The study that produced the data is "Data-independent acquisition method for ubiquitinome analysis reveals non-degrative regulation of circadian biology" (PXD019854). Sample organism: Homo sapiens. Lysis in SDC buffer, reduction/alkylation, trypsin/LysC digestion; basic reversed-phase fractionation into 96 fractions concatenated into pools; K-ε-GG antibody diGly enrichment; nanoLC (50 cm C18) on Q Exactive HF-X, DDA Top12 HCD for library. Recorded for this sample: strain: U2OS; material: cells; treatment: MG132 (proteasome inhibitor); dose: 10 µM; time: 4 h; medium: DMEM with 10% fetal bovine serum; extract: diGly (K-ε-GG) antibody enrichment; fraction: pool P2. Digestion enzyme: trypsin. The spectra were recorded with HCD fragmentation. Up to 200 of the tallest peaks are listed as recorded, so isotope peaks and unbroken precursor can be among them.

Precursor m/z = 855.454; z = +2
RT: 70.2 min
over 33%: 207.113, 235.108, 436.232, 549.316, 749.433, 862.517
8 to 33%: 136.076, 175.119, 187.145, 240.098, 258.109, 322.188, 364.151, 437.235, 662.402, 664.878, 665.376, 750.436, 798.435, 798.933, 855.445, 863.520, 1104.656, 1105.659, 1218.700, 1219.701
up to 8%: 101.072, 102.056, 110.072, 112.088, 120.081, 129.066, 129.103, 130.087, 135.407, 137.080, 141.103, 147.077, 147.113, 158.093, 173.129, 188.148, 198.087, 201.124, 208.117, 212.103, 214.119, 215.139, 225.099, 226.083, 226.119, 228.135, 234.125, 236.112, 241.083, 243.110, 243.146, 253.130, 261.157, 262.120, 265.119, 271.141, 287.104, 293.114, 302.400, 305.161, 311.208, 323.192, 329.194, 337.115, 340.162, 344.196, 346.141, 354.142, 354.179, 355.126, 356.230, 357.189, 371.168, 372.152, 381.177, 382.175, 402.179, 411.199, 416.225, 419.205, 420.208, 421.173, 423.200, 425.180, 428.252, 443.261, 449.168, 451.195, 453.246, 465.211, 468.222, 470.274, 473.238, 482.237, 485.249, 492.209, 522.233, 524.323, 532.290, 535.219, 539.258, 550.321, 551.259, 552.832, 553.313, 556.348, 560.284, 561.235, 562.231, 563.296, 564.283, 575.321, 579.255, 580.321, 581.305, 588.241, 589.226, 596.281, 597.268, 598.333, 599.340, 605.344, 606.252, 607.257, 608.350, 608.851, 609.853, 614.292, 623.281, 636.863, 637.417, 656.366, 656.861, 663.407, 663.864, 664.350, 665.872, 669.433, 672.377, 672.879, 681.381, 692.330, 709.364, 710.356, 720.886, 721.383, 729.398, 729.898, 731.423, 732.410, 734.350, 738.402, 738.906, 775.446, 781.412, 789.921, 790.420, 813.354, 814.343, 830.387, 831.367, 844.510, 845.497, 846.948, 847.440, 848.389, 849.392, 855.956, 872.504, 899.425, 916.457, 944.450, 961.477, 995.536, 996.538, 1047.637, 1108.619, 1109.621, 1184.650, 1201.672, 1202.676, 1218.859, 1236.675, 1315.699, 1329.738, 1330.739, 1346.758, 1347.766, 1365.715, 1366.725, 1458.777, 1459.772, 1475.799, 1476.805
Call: AYEQNK(gg)LSLINFR 99%
Share of listed intensity explained: 77%; Cleavages seen: 11 of 12; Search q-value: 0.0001; Order not shown by the fragments: A1-Y2
Fragment ions: 175.119 -> y1 | 322.188 -> y2 | 436.232 -> y3 | 549.316 -> y4 | 662.402 -> y5 | 749.433 -> y6 | 862.517 -> y7 | 1104.656 -> y8 | 552.832 -> y8 2+ | 1218.700 -> y9 | 609.853 -> y9 2+ | 1346.758 -> y10 | 1475.799 -> y11 | 738.402 -> y11 2+ | 235.108 -> b2 | 364.151 -> b3 | 492.209 -> b4 | 606.252 -> b5 | 848.389 -> b6 | 961.477 -> b7 | 581.305 -> b9 2+ | 158.093 -> y1-NH3 | 305.161 -> y2-NH3 | 419.205 -> y3-NH3 | 532.290 -> y4-NH3 | 731.423 -> y6-H2O | 732.410 -> y6-NH3 | 844.510 -> y7-H2O | 845.497 -> y7-NH3 | 1201.672 -> y9-NH3 | 1329.738 -> y10-NH3 | 664.878 -> y10-H2O 2+ | 1458.777 -> y11-NH3 | 729.398 -> y11-H2O 2+ | 346.141 -> b3-H2O | 588.241 -> b5-H2O | 589.226 -> b5-NH3 | 830.387 -> b6-H2O | 831.367 -> b6-NH3 | 944.450 -> b7-NH3 | 207.113 -> a2 | 846.948 -> precursor-NH3 2+ | 173.129 -> int(LS-CO) | 201.124 -> int(LS) | 228.135 -> int(IN) | 234.125 -> int(NF-CO) | 240.098 -> int(EQ-H2O) | 243.110 -> int(QN) | 258.109 -> int(EQ) | 262.120 -> int(NF) | 265.119 -> int(YE-CO) | 293.114 -> int(YE) | 329.194 -> int(NK(gg)-CO) | 354.142 -> int(EQN-H2O) | 356.230 -> int(K(gg)L) | 357.189 -> int(NK(gg)) | 372.152 -> int(EQN) | 421.173 -> int(YEQ) | 428.252 -> int(SLIN) | 443.261 -> int(K(gg)LS) | 470.274 -> int(NK(gg)L) | 485.249 -> int(QNK(gg)) | 535.219 -> int(YEQN) | 556.348 -> int(K(gg)LSL) | 598.333 -> int(QNK(gg)L) | 614.292 -> int(EQNK(gg)) | 101.072 -> immonium Q | 102.056 -> immonium E | 112.088 -> immonium R-NH3 | 120.081 -> immonium F | 136.076 -> immonium Y | 137.080 -> immonium Y iso1 | 208.117 -> a2 iso1 | 236.112 -> b2 iso1 | 323.192 -> y2 iso1 | 420.208 -> y3-NH3 iso1 | 437.235 -> y3 iso1 | 550.321 -> y4 iso1 | 607.257 -> b5 iso1 | 663.407 -> y5 iso1 | 665.376 -> y10-H2O 2+ iso1 | 665.872 -> y10-H2O 2+ iso2 | 729.898 -> y11-H2O 2+ iso1 | 738.906 -> y11 2+ iso1 | 750.436 -> y6 iso1 | 849.392 -> b6 iso1 | 863.520 -> y7 iso1 | 1105.659 -> y8 iso1 | 1202.676 -> y9-NH3 iso1 | 1219.701 -> y9 iso1 | 1330.739 -> y10-NH3 iso1 | 1347.766 -> y10 iso1 | 1459.772 -> y11-NH3 iso1 | 1476.805 -> y11 iso1